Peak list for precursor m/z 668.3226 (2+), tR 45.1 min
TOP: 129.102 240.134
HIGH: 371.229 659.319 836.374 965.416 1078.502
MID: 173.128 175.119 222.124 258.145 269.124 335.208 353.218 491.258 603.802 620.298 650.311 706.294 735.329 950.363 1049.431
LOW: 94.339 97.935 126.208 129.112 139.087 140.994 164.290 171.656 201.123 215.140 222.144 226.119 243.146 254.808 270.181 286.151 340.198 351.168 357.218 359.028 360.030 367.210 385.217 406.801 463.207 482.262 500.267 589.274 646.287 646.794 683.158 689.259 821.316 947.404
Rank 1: EKLETDETNTR
Match probability: 99%
Alternatives: none found
Mods: none
Error: -0.6 ppm
Cleavages seen: 8 of 10
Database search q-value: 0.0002
Protein's organism: Nematostella vectensis
Measured neutral mass: 1334.631 Da
Stretches of unproven order: T8-T10
Peak labels: 240.134 -> b2-H2O, 1078.502 -> y9, 836.374 -> y7, 965.416 -> y8, 659.319 -> precursor-H2O++, 371.229 -> b3, 620.298 -> y5, 735.329 -> y6, 258.145 -> b2, 353.218 -> b3-H2O, 491.258 -> y4, 175.119 -> y1, 603.802 -> y10++, 947.404 -> y8-H2O, 482.262 -> b4-H2O, 500.267 -> b4, 129.112 -> immonium R

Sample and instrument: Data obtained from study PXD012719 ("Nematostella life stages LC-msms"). Material from Nematostella vectensis was analysed. Peptides were generated by digestion with trypsin. For these measurements the instrument was Q Exactive and fragmentation was done by HCD.